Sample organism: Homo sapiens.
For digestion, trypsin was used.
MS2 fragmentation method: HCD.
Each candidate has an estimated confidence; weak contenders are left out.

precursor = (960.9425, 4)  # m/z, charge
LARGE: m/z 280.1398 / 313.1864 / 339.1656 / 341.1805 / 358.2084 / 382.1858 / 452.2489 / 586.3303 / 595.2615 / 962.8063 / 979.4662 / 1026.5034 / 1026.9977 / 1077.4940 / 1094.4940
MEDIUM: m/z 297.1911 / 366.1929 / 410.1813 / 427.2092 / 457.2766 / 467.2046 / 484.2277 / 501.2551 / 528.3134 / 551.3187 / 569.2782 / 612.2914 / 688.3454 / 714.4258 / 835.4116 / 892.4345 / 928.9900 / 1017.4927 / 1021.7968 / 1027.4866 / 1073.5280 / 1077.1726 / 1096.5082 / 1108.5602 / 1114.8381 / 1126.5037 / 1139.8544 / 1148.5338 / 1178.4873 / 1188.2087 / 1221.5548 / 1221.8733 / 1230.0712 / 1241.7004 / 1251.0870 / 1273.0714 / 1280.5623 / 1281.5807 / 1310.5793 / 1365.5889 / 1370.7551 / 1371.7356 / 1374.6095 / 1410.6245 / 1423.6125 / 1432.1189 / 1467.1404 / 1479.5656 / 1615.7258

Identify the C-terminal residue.
Lysine, symbol K.

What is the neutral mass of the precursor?
It is 3839.741 Da, since (m/z − 1.00728) × 4 gives that value.

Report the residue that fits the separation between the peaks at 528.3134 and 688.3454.
The step is 160.0320; cysteine (C) with carbamidomethylation has residue mass 160.0306 and matches it.

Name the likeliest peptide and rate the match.
1. [Carbamyl]-HVFGQPAKADQC[Carbamidomethyl]YEDVRVSQTTWDSGFC[Carbamidomethyl]AVNPK - 0.99

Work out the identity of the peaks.
- 280.1398: b_2
- 358.2084: y_3
- 1026.9977: y_18^2+ M+1
- 1094.4940: y_10
- 979.4662: y_9
- 1026.5034: y_18^2+
- 595.2615: b_5-NH3
- 341.1805: y_3-NH3
- 688.3454: y_6
- 297.1911: int(PAK)
- 457.2766: y_4
- 892.4345: y_8
- 528.3134: y_5
- 484.2277: b_4
- 612.2914: b_5
- 1280.5623: y_11
- 1221.5548: b_21-H2O^2+
- 835.4116: y_7
- 1467.1404: y_25^2+
- 427.2092: b_3
- 1148.5338: y_20^2+
- 1365.5889: b_12-NH3
- 1230.0712: y_21^2+
- 1017.4927: y_18-H2O^2+

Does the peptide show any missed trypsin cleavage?
2 skipped, after K8 and R17.

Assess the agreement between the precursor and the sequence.
Calculated m/z 960.9428 implies an error of -0.3 ppm.

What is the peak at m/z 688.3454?
m/z 688.3454 represents y_6, namely the last 6 residues (CAVNPK), charge 1+.